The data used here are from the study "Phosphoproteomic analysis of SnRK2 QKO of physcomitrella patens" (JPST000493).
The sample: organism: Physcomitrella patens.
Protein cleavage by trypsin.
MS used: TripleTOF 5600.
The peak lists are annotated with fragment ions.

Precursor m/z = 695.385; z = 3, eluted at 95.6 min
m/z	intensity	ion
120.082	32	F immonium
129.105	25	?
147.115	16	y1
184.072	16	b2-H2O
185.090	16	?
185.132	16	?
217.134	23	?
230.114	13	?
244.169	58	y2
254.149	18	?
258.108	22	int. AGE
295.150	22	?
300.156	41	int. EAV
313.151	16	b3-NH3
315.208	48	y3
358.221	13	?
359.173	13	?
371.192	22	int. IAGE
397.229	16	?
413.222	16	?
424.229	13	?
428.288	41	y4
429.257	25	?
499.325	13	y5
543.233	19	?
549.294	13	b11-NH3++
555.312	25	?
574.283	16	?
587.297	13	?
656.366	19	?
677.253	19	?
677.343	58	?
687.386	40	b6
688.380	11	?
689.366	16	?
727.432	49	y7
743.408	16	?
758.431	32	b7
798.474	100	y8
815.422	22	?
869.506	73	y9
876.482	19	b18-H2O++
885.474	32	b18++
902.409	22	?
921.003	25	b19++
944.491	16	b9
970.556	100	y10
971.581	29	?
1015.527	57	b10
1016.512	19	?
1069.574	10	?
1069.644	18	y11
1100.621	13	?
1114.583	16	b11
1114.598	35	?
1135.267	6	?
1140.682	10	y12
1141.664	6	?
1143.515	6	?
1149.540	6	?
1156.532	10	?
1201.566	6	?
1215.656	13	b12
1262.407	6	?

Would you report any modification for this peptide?
No, none to report.

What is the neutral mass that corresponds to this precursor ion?
It is 2083.133 Da, since (m/z − 1.00728) × 3 gives that value.

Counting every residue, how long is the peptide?
Number of residues: 21.

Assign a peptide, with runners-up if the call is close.
SNKPFIAGEAVTAADLALAPK
Probability correct: 0.99
Lower-ranked matches: none

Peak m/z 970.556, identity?
m/z 970.556 = y10; the last 10 residues (TAADLALAPK), charge 1+.

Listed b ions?
b6, b7, b9, b10, b11, b12, b18 and b19.

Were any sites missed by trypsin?
It has none.